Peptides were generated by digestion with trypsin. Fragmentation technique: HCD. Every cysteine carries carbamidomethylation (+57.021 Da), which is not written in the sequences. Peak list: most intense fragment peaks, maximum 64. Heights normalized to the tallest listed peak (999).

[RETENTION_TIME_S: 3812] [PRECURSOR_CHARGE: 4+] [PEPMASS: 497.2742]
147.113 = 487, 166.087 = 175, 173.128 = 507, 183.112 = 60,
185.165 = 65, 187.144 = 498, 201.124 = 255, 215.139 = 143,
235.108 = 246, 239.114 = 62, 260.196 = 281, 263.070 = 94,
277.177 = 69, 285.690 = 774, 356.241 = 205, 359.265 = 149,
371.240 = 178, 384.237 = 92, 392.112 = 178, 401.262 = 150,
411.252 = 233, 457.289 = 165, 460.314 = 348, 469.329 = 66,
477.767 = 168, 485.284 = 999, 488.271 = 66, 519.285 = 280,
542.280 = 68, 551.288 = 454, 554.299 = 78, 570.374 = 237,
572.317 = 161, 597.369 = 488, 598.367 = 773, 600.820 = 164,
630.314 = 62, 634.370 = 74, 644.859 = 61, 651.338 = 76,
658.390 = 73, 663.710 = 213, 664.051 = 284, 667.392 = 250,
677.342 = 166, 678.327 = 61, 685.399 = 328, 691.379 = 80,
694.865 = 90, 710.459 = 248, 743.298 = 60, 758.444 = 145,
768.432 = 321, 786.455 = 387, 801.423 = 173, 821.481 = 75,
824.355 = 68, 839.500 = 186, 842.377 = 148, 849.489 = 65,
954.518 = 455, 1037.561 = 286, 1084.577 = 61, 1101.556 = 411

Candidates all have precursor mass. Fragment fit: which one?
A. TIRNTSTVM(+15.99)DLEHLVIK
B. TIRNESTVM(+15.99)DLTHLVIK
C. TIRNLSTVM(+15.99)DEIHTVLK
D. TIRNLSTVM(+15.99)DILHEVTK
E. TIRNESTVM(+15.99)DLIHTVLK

The answer is C.

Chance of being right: 99%
Fragment annotation:
ion	m/z
b4+	485.284
b5+	598.367
int LS-CO	173.128
a2+	187.144
y5+	597.369
y1+	147.113
y8+	954.518
y9++	551.288
y9+	1101.556
b7+	786.455
y4+	460.314
b6+	685.399
b7-H2O+	768.432
y9-CH4SO+	1037.561
y2+	260.196
y9-CH4SO++	519.285
int LS	201.124
b6-H2O+	667.392
y6+	710.459
a5+	570.374
y7-H2O++	411.252
y7+	839.500
b3+	371.240
int M(+15.99)DE	392.112
y8++	477.767
a4+	457.289
y10++	600.820
y3+	359.265
b2+	215.139
int M(+15.99)D	263.070
int IRN	384.237
y12++	694.865
y11++	651.338
y7-H2O+	821.481
y9-H2O++	542.280
int HT	239.114
int LS-H2O	183.112